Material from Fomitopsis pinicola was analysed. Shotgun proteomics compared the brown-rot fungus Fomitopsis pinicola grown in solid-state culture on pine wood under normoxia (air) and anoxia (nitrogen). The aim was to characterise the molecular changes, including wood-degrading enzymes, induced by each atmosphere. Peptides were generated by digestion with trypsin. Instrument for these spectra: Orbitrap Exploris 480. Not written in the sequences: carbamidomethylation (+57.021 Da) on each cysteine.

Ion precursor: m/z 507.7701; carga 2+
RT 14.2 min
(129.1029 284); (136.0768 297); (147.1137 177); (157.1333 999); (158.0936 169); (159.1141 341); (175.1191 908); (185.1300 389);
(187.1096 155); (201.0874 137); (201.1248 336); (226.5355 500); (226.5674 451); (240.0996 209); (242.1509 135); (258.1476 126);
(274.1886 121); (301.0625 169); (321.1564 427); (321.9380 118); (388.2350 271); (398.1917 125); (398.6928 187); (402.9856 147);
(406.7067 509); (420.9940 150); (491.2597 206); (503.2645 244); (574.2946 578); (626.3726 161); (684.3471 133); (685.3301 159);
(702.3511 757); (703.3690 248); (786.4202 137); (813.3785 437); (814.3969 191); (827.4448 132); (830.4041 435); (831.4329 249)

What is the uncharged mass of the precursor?
It comes to 1013.526 Da, via (m/z − 1.00728) × 2.

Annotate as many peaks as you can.
mz,ion
175.12,y(1)
274.19,y(2)
388.24,y(3)
503.26,y(4)
574.29,y(5)
702.35,y(6)
830.40,y(7)
185.13,b(2)
158.09,y(1)-17
684.35,y(6)-18
685.33,y(6)-17
813.38,y(7)-17
406.71,y(7)-18^2+
157.13,a(2)
242.15,int LQ

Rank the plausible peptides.
ALQQADNVR
Estimated confidence: 99%
Alternative assignments: none

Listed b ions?
b2.